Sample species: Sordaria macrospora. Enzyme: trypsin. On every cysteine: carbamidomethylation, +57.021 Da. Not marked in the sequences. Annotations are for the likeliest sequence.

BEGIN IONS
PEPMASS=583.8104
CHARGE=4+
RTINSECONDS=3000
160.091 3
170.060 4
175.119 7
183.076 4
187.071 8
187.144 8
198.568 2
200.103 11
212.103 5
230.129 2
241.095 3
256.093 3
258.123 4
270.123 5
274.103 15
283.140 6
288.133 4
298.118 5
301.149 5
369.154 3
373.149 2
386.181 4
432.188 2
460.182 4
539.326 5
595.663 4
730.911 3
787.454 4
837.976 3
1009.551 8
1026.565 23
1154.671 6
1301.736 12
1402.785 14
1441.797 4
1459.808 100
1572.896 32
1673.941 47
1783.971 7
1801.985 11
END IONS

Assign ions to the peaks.
1459.808 y13+
1673.941 y15+
1572.896 y14+
1026.565 y9+
274.103 b3+
1402.785 y12+
1301.736 y11+
1801.985 y16+
200.103 int AQ
1009.551 y9-NH3+
187.071 int GE
175.119 y1+
1783.971 y16-H2O+
283.140 int AQT-H2O
1154.671 y10+
301.149 int AQT
539.326 y5+
1441.797 y13-H2O+
258.123 int WA
460.182 b4+
386.181 int WAQ
256.093 b3-H2O+
230.129 int WA-CO
432.188 a4+
373.149 int GEW

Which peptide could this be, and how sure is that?
SGEWAQTIGTFKPAYRPVPAR, probability 0.99

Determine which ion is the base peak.
The peak at m/z 1459.808 is assigned to y13+, which represents the last 13 residues (GTFKPAYRPVPAR), charge 1+.

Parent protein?
Succinate dehydrogenase assembly factor 2, mitochondrial (SMACR_04032, A0A8S8ZMN1), residues 164 to 184.

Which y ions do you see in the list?
y1, y5, y9, y10, y11, y12, y13, y14, y15 and y16.

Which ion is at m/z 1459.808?
m/z 1459.808 is assigned as y13+, that is, the last 13 residues (GTFKPAYRPVPAR), charge 1+.